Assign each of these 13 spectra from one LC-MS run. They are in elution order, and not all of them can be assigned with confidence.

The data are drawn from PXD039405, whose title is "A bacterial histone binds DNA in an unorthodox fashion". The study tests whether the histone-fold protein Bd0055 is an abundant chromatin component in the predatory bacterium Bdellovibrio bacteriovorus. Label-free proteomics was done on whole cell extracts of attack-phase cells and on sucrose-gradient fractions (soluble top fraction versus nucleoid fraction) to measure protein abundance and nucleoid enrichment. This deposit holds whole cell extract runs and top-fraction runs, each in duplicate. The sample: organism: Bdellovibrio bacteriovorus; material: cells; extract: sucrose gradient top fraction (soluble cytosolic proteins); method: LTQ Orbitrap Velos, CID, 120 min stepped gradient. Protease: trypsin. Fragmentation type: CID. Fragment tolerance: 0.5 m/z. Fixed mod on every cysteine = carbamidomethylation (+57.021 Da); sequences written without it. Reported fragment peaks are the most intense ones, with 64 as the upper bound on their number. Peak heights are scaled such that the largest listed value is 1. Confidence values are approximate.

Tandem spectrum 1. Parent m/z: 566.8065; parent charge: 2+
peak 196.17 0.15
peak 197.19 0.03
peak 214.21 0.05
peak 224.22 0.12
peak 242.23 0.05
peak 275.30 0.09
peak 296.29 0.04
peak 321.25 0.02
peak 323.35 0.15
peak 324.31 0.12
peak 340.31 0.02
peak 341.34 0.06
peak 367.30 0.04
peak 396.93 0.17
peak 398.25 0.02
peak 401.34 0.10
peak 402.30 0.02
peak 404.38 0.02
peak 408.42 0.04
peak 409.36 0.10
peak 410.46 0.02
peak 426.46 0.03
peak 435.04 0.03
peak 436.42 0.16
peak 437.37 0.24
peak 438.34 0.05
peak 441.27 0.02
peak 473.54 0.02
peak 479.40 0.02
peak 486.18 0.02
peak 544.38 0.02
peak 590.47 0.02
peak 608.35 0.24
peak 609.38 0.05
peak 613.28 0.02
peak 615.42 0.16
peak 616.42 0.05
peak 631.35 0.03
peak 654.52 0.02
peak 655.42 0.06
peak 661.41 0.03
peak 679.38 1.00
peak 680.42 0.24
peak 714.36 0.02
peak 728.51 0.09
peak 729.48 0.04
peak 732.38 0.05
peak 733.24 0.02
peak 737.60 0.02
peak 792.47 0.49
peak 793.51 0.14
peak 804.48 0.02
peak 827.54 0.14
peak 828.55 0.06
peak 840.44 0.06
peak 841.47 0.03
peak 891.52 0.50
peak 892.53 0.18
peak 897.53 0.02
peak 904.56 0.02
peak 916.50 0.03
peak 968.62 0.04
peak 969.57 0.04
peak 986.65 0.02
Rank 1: QIVIAM(ox)GEGAK
Confidence: secure
PTMs: oxidation on M6
Bond coverage: 6 of 10
What each peak is:
214.21,a(2)
224.22,b(2)-H2O
242.23,b(2)
275.30,y(3)
323.35,b(3)-H2O
341.34,b(3)
396.93,y(8)²⁺
404.38,y(4)
426.46,a(4)
436.42,b(4)-H2O
437.37,b(4)-NH3
438.34,b(4)-NH3 iso1
608.35,y(6)
609.38,y(6) iso1
654.52,b(6)-H2O
655.42,b(6)-NH3
661.41,y(7)-H2O
679.38,y(7)
680.42,y(7) iso1
729.48,b(7)
792.47,y(8)
793.51,y(8) iso1
840.44,b(8)-H2O
891.52,y(9)
892.53,y(9) iso1
897.53,b(9)-H2O
968.62,b(10)-H2O

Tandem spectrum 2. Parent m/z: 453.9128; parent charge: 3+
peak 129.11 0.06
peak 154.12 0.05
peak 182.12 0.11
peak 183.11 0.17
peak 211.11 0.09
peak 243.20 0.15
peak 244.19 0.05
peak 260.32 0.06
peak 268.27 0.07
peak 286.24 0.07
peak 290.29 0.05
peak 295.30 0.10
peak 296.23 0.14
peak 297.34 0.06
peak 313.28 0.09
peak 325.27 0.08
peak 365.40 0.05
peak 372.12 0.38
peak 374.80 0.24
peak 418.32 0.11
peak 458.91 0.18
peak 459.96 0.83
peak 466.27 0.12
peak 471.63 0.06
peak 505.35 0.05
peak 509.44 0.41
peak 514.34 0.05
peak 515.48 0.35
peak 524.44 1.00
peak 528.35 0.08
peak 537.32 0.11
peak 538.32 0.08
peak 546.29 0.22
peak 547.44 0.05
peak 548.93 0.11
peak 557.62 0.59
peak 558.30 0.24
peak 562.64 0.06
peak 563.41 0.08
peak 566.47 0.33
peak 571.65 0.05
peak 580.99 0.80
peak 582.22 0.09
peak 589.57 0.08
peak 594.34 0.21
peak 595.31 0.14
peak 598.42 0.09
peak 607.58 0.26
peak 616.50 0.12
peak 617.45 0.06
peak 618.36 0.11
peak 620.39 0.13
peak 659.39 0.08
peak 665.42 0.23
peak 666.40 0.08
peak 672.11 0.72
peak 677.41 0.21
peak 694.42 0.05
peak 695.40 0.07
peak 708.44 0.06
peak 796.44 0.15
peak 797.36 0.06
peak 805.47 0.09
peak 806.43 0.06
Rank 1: QALELGAMKPSSK
Confidence: secure
PTMs: none
Bond coverage: 9 of 12
What each peak is:
129.11,y(1)-H2O
182.12,b(2)-H2O
183.11,b(2)-NH3
296.23,b(3)-NH3
313.28,b(3)
374.80,y(7)²⁺
418.32,y(4)
459.96,y(9)²⁺
524.44,y(10)²⁺
528.35,y(5)-H2O
537.32,b(5)-H2O
546.29,y(5)
547.44,y(5) iso1
580.99,y(11)²⁺
594.34,b(6)-H2O
598.42,b(12)-H2O²⁺
607.58,b(12)²⁺ or y(12)-H2O²⁺
616.50,y(12)²⁺
659.39,y(6)-H2O
677.41,y(6)
796.44,b(8)-H2O
797.36,b(8)-H2O iso1
805.47,y(8)

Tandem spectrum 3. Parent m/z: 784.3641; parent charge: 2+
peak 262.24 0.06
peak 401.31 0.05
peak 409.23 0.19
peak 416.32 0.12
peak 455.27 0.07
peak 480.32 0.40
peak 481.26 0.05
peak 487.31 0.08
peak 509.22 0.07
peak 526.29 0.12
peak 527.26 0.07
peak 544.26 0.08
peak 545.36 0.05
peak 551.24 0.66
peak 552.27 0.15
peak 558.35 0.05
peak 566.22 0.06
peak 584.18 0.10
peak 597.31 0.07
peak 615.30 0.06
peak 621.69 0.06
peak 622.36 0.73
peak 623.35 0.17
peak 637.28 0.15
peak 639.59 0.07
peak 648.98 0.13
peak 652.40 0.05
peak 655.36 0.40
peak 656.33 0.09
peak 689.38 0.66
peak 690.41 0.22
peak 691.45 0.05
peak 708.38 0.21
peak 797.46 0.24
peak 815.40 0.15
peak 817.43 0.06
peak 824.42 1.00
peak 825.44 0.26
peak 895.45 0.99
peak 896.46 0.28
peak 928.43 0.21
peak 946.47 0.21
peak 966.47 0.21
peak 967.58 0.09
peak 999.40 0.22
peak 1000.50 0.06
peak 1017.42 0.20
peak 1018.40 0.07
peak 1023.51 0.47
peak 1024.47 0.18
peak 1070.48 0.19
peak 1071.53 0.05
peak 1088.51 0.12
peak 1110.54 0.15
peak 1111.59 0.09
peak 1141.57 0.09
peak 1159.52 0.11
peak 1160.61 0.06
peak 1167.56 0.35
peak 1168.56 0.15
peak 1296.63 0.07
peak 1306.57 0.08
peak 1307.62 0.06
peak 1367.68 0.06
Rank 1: TVAEGSGAAAMAAAM(ox)SR
Confidence: secure
PTMs: oxidation on M15
Bond coverage: 14 of 16
What each peak is:
262.24,y(2)
401.31,b(4)
409.23,y(3)
480.32,y(4)
481.26,y(4) iso1
551.24,y(5)
552.27,y(5) iso1
584.18,b(7)-H2O or y(13)²⁺
622.36,y(6)
623.35,y(6) iso1
648.98,y(14)²⁺
655.36,b(8)-H2O
656.33,b(8)-H2O iso1
797.46,b(10)-H2O
815.40,b(10)
824.42,y(8)
825.44,y(8) iso1
895.45,y(9)
896.46,y(9) iso1
928.43,b(11)-H2O
946.47,b(11)
966.47,y(10)
967.58,y(10) iso1
999.40,b(12)-H2O
1017.42,b(12)
1018.40,b(12) iso1
1023.51,y(11)
1024.47,y(11) iso1
1070.48,b(13)-H2O
1088.51,b(13)
1110.54,y(12)
1111.59,y(12) iso1
1141.57,b(14)-H2O
1159.52,b(14)
1160.61,b(14) iso1
1167.56,y(13)
1168.56,y(13) iso1
1296.63,y(14)
1306.57,b(15)
1307.62,b(15) iso1
1367.68,y(15)

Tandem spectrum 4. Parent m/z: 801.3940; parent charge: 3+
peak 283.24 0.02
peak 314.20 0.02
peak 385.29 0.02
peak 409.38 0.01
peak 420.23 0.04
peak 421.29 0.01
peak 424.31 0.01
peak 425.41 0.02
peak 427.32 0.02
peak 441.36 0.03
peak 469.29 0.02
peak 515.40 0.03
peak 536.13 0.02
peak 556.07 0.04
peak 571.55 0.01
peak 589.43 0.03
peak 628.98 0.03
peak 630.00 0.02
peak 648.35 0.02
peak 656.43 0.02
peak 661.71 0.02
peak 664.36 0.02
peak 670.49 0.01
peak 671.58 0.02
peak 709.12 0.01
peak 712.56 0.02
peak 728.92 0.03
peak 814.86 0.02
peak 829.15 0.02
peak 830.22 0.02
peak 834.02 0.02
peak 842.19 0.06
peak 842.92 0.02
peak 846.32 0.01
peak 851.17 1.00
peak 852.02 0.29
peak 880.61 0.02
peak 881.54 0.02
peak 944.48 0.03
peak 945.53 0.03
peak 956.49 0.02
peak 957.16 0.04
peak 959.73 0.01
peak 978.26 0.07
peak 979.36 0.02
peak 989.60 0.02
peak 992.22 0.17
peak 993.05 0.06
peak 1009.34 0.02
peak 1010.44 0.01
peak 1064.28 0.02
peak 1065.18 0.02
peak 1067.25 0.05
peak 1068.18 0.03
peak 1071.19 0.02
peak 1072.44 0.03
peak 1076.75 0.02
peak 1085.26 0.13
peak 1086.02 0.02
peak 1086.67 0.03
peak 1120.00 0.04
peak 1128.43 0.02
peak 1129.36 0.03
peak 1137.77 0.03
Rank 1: IRDVVETTRGEAEEDPNAWSK
Confidence: secure
PTMs: none
Bond coverage: 9 of 20
What each peak is:
385.29,b(3)
420.23,y(3)
421.29,y(3) iso1
628.98,b(11)²⁺
712.56,b(6)
728.92,b(13)²⁺
851.17,b(15)²⁺
956.49,b(17)²⁺
992.22,b(18)²⁺
1067.25,y(19)²⁺
1085.26,b(19)²⁺

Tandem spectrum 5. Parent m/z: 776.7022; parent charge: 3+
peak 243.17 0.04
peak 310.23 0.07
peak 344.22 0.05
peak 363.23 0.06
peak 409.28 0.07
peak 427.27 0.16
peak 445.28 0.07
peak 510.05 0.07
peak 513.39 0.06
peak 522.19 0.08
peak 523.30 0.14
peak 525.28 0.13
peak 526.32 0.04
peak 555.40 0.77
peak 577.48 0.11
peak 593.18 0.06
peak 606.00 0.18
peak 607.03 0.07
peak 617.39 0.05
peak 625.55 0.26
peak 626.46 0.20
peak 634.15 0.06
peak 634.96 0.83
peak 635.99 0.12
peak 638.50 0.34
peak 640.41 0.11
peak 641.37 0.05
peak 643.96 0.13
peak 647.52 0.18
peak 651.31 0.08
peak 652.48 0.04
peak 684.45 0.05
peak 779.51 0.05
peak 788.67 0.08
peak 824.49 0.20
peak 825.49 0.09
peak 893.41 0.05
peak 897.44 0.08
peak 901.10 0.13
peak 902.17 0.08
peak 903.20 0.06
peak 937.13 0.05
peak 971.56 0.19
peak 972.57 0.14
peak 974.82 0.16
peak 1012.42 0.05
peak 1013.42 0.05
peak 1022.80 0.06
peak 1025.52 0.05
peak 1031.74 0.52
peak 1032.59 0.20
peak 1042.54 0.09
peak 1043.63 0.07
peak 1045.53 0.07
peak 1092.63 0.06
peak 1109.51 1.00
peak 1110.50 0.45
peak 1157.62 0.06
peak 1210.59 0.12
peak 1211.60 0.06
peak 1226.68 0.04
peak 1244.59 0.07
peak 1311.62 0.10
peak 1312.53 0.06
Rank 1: EHNFTREEQDAFAIDSYKK
Confidence: secure
PTMs: none
Bond coverage: 10 of 18
What each peak is:
363.23,b(3)-H2O
522.19,y(9)²⁺ or b(8)²⁺
525.28,y(4)
526.32,y(4) iso1
577.48,b(9)-H2O²⁺
640.41,y(5)
641.37,y(5) iso1
779.51,b(13)-H2O²⁺
788.67,b(13)²⁺
824.49,y(7)
825.49,y(7) iso1
897.44,b(7)-NH3
901.10,y(15)²⁺
937.13,b(16)-H2O²⁺
971.56,y(8)
972.57,y(8) iso1
974.82,y(16)²⁺
1031.74,y(17)²⁺
1042.54,y(9)
1157.62,y(10)

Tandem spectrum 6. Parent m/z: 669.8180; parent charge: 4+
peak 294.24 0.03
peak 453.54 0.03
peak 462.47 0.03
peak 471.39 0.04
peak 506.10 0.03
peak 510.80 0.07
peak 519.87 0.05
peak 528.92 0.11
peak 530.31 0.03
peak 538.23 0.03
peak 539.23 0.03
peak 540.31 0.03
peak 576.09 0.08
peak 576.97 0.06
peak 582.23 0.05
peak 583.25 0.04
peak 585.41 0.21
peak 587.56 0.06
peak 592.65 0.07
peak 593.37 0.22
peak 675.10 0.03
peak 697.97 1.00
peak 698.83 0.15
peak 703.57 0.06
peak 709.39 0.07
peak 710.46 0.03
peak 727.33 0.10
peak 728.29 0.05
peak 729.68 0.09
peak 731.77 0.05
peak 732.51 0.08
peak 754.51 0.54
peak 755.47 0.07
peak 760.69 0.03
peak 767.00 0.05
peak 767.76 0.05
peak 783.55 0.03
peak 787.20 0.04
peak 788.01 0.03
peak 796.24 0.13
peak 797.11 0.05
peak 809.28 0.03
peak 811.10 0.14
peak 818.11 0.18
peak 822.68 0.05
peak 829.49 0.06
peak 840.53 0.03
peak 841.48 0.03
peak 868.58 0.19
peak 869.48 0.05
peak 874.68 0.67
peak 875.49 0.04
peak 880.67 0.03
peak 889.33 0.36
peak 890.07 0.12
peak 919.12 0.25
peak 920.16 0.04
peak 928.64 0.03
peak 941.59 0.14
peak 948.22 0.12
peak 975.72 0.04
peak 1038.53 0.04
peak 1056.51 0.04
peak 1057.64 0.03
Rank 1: EGDRVAVLTDILGDEDHLGDM(ox)DFK
Confidence: probable
PTMs: oxidation on M21
Bond coverage: 7 of 23
What each peak is:
294.24,y(2)
528.92,b(10)²⁺
585.41,b(11)²⁺
697.97,y(12)²⁺
709.39,b(7)-H2O
710.46,b(7)-H2O iso1
727.33,b(7)
754.51,y(13)²⁺
811.10,y(14)²⁺
840.53,b(8)
868.58,y(15)²⁺
919.12,y(16)²⁺
941.59,b(9)
1038.53,b(10)-H2O
1056.51,b(10)
1057.64,b(10) iso1

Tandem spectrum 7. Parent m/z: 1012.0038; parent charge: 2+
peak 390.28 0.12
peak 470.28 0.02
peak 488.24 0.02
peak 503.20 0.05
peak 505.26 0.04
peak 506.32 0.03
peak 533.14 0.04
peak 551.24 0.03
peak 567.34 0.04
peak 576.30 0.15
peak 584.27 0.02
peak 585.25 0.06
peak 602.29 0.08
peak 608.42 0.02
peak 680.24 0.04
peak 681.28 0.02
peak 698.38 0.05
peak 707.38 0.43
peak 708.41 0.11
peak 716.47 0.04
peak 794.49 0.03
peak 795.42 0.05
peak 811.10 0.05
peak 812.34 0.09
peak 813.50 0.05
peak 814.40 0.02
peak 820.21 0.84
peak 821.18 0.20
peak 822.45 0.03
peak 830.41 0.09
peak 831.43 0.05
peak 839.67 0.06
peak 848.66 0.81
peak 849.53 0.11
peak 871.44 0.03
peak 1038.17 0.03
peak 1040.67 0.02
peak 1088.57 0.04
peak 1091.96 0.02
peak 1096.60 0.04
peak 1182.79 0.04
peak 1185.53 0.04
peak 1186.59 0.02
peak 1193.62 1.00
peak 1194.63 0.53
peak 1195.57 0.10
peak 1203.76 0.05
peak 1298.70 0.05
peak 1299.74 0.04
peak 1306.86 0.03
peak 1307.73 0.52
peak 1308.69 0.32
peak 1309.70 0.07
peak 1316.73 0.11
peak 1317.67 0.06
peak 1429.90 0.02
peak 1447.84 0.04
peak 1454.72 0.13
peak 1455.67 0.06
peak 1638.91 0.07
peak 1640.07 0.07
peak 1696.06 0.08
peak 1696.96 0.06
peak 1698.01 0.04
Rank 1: EVVGPSFNPIYIMADSGAR
Confidence: secure
PTMs: none
Bond coverage: 12 of 18
What each peak is:
390.28,y(4)
488.24,y(5)-NH3
505.26,y(5)
551.24,b(6)-H2O
576.30,y(6)
698.38,b(7)-H2O
707.38,y(7)
708.41,y(7) iso1
716.47,b(7)
812.34,b(8)-H2O
820.21,y(15)²⁺
830.41,b(8)
831.43,b(8) iso1
848.66,y(16)²⁺
1040.67,b(10)
1096.60,y(10)
1193.62,y(11)
1194.63,y(11) iso1
1203.76,b(11)
1298.70,b(12)-H2O
1307.73,y(12)
1308.69,y(12) iso1
1316.73,b(12)
1317.67,b(12) iso1
1429.90,b(13)-H2O
1447.84,b(13)
1454.72,y(13)
1455.67,y(13) iso1
1638.91,y(15)
1640.07,y(15) iso1

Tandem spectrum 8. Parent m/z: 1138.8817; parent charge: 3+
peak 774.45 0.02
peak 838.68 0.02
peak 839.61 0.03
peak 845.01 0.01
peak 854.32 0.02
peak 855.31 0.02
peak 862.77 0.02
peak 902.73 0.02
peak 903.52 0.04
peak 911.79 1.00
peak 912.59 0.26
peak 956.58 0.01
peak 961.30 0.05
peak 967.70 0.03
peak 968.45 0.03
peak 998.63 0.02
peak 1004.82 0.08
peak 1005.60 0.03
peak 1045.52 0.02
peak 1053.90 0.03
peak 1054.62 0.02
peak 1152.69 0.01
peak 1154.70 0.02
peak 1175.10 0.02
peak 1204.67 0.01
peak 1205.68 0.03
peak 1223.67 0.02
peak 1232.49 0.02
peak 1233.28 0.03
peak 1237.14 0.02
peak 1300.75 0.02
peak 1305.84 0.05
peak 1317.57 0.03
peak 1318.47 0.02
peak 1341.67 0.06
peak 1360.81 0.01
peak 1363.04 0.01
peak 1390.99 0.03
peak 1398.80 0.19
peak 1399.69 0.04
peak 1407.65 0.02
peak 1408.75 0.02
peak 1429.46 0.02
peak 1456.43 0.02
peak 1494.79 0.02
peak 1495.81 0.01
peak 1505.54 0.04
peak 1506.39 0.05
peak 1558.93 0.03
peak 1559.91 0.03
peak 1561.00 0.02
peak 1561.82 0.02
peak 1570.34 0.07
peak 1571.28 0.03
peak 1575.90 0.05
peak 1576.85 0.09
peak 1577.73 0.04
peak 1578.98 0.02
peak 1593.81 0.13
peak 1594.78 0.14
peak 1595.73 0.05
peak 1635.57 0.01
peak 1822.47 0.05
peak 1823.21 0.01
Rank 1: YIETINAFNNQVSVPPTSWTNAIMYHFEK
Confidence: probable
PTMs: none
Bond coverage: 7 of 28
What each peak is:
854.32,y(6)
911.79,y(15)²⁺
961.30,y(16)²⁺
1004.82,y(17)²⁺
1175.10,y(20)²⁺
1305.84,y(22)²⁺
1407.65,b(12)
1408.75,b(12) iso1
1505.54,y(26)²⁺
1576.85,b(14)-NH3
1577.73,b(14)-NH3 iso1
1593.81,b(14)
1594.78,b(14) iso1

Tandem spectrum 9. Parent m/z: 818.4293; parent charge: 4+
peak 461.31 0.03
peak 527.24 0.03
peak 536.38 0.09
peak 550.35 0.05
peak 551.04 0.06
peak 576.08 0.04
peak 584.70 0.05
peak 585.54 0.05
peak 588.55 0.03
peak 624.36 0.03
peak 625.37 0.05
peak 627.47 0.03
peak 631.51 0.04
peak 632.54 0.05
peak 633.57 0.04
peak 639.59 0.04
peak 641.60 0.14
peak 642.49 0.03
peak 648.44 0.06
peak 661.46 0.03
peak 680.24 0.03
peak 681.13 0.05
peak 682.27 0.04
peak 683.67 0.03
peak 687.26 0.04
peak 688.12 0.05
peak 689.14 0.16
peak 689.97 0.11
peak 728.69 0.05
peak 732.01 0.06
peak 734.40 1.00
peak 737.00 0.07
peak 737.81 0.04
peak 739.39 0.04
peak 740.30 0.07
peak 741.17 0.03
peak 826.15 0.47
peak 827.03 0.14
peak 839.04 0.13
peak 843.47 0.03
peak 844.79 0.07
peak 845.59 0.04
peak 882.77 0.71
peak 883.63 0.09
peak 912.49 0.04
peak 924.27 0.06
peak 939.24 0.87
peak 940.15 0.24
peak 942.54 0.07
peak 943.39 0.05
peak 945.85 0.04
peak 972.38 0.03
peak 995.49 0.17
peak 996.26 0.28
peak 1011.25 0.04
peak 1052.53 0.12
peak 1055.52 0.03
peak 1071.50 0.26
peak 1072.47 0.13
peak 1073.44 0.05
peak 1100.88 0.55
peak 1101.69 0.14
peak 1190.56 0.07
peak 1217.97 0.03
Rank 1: VFHSPMNEEPLLLIPEELRSTVYDSINK
Confidence: probable
PTMs: none
Bond coverage: 8 of 27
What each peak is:
461.31,y(4)
536.38,b(9)²⁺
550.35,b(5)-H2O
641.60,b(11)²⁺
734.40,y(19)³⁺
739.39,y(6)
826.15,y(14)²⁺
882.77,y(15)²⁺
939.24,y(16)²⁺
942.54,b(8)
943.39,b(8) iso1
995.49,y(17)²⁺
1071.50,b(9)
1072.47,b(9) iso1
1100.88,y(19)²⁺

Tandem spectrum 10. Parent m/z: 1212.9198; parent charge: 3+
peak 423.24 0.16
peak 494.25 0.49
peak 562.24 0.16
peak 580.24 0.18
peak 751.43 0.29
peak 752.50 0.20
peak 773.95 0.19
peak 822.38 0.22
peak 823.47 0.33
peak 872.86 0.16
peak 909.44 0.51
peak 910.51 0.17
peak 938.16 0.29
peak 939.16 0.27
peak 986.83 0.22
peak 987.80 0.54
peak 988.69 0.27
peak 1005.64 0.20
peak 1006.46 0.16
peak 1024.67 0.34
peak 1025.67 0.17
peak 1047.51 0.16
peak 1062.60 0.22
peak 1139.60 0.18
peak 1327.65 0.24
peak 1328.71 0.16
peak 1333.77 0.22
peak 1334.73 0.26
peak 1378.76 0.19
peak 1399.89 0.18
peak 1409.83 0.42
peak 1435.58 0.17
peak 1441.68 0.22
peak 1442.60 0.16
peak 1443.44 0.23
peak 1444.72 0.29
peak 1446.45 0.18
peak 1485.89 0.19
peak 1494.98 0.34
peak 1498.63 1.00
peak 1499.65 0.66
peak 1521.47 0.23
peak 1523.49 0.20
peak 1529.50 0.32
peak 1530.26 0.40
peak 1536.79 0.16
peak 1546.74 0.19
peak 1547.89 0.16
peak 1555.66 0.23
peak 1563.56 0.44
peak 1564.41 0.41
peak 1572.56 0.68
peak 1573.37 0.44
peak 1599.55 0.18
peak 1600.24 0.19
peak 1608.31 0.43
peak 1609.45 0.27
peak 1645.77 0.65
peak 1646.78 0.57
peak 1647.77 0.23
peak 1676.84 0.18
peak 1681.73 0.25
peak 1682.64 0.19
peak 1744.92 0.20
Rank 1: ELHSIPAAWGTAVNVQSMVFGNMGDDSATGVAFTR
Confidence: secure
PTMs: none
Bond coverage: 19 of 34
What each peak is:
423.24,y(3)
494.25,y(4)
562.24,b(5)-H2O
580.24,b(5)
751.43,y(7)
773.95,b(15)²⁺
822.38,y(8)
823.47,y(16)²⁺
872.86,y(17)²⁺
909.44,y(9)
910.51,y(9) iso1
1005.64,b(9)
1024.67,y(10)
1025.67,y(10) iso1
1062.60,b(10)
1139.60,y(11)
1327.65,y(13)
1328.71,y(13) iso1
1333.77,b(13)
1409.83,y(27)²⁺
1441.68,y(14)
1442.60,y(14) iso1
1498.63,y(15)
1499.65,y(15) iso1
1529.50,y(30)²⁺
1546.74,b(15)
1547.89,b(15) iso1
1572.56,b(31)²⁺
1645.77,y(16)
1646.78,y(16) iso1
1681.73,b(33)²⁺

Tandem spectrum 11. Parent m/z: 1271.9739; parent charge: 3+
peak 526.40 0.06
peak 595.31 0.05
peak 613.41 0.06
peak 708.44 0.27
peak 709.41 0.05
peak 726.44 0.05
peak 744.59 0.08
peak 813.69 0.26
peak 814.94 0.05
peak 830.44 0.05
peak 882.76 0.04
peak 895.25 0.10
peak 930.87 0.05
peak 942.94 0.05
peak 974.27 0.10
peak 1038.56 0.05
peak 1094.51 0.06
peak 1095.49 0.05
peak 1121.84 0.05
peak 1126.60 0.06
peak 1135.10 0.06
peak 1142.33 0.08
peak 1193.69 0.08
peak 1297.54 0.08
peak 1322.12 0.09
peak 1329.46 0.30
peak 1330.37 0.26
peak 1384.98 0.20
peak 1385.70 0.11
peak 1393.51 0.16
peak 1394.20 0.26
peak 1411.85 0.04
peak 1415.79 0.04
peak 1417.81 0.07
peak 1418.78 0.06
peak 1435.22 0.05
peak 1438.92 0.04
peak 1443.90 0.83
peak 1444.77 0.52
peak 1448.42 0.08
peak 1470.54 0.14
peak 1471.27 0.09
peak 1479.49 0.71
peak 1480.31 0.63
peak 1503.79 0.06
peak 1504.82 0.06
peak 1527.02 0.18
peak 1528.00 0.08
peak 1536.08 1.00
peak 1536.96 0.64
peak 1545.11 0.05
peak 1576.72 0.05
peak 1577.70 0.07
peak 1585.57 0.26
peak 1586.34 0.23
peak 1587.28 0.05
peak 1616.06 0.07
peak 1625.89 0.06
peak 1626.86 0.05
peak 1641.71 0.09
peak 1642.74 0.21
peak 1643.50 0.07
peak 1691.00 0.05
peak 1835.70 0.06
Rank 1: LSSPFLVLATQNPLEQEGTYPLPEAQM(ox)DRFMFK
Confidence: favoured
Runners-up: LSSPFLVLATQNPLEQEGTYPLPEAQMDRFM(ox)FK (outside chance)
The site of the modification is ambiguous.
What each peak is under the best match:
595.31,y(9)²⁺
708.44,y(11)²⁺
726.44,b(7)-H2O
744.59,b(7)
813.69,y(13)²⁺
895.25,y(14)²⁺
974.27,y(16)²⁺
1038.56,y(17)²⁺
1329.46,y(22)²⁺
1393.51,y(23)²⁺
1415.79,y(11)
1443.90,y(24)²⁺
1470.54,y(25)-H2O²⁺ or y(25)-NH3²⁺
1479.49,y(25)²⁺
1536.08,y(26)²⁺
1585.57,y(27)²⁺
1625.89,y(13)
1626.86,y(13) iso1
1641.71,y(28)²⁺

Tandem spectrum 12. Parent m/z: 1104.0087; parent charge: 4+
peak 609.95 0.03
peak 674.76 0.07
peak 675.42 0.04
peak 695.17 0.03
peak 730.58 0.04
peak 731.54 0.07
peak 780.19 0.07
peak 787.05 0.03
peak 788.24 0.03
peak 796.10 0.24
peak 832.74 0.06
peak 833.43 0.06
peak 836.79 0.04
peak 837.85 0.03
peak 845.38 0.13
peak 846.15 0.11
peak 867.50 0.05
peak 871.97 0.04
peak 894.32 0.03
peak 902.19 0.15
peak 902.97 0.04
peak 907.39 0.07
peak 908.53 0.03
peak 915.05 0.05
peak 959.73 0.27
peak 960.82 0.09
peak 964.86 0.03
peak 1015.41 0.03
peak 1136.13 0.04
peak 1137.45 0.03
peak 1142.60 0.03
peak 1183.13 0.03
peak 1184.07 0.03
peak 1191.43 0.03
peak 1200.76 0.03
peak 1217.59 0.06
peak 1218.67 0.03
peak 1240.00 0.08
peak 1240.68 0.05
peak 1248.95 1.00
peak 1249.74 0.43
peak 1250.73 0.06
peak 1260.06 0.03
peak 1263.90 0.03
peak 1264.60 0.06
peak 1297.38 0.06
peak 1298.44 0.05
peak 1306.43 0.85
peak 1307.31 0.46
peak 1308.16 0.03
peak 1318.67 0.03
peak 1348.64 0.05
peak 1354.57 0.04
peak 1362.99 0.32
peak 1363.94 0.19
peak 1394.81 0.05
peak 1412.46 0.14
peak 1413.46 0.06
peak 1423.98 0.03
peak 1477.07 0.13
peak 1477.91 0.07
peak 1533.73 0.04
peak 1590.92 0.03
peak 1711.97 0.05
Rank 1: MANDFRGDPAAAMLEVLDPEQNNNFQDHYLELEYDLSK
Confidence: probable
PTMs: none
Bond coverage: 9 of 37
What each peak is:
796.10,b(15)²⁺
845.38,b(16)²⁺
867.50,y(7)
902.19,b(17)²⁺
907.39,b(8)
908.53,b(8) iso1
959.73,b(18)²⁺
1217.59,b(12)
1218.67,b(12) iso1
1248.95,y(20)²⁺
1306.43,y(21)²⁺
1348.64,b(13)
1362.99,y(22)²⁺
1412.46,y(23)²⁺
1477.07,y(24)²⁺

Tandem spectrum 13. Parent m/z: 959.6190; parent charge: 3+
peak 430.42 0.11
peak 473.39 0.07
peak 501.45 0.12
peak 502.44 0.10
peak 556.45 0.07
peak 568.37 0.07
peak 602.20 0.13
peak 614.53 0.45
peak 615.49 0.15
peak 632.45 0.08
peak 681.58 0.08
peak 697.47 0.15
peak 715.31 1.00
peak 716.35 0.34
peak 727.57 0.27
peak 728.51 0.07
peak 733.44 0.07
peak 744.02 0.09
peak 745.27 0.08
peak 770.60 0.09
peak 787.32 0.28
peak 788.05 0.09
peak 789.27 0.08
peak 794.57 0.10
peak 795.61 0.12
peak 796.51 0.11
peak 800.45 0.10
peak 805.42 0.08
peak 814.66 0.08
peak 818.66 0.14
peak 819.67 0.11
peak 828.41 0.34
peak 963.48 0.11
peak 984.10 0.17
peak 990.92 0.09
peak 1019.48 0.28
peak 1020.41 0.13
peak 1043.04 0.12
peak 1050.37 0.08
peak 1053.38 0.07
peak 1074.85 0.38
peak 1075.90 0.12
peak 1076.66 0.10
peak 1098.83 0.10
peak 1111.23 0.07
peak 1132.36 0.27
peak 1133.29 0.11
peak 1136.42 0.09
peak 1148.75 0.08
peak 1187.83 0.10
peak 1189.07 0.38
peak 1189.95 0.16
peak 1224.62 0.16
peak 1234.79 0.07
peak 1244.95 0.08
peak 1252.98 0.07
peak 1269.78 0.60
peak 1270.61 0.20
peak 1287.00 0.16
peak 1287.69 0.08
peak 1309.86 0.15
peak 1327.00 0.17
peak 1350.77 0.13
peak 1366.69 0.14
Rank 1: LLIPMILGLALIESLVIYALIIALGLK
Confidence: secure
PTMs: none
Bond coverage: 15 of 26
What each peak is:
430.42,y(4)
501.45,y(5)
568.37,b(5)
614.53,y(6)
615.49,y(6) iso1
681.58,b(6)
727.57,y(7)
728.51,y(7) iso1
744.02,y(14)²⁺
787.32,b(15)-H2O²⁺
794.57,b(7)
984.10,b(18)²⁺
1019.48,b(19)²⁺
1074.85,y(10)
1098.83,y(21)²⁺
1132.36,b(21)²⁺
1148.75,b(11)
1187.83,y(11)
1189.07,b(22)²⁺
1224.62,b(23)²⁺
1269.78,y(24)²⁺
1287.00,y(12)